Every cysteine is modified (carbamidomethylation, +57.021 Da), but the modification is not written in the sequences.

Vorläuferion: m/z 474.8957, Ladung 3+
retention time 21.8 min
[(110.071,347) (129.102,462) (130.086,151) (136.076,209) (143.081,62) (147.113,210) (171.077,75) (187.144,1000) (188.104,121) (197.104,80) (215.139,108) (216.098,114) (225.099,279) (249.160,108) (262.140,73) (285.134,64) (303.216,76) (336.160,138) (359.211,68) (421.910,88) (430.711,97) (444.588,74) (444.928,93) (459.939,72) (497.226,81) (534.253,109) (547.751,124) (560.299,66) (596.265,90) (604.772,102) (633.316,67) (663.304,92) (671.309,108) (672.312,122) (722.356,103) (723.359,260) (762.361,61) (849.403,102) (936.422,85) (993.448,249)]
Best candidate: TINTGSSEENKDK (confidence 0.99)
Modifications: none
Chemical formula: C56H95N17O26
Organism: Danio rerio
Neutral mass: 1421.665 Da
Order not shown by the fragments: T1-I2, E9-K11
Ion assignments: 147.113 (y1); 262.140 (y2); 633.316 (y5); 762.361 (y6); 849.403 (y7); 936.422 (y8); 993.448 (y9); 497.226 (y9++); 547.751 (y10++); 604.772 (y11++); 215.139 (b2); 129.102 (y1-H2O); 130.086 (y1-NH3); 596.265 (y11-NH3++); 187.144 (a2); 188.104 (int NT-CO); 216.098 (int NT)

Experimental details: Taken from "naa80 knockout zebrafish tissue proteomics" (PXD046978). Source organism: Danio rerio. Recorded for this sample: material: gut; genotype: wild type. The proteins had been digested by trypsin. MS/MS on Orbitrap Exploris 480, fragmentation by HCD.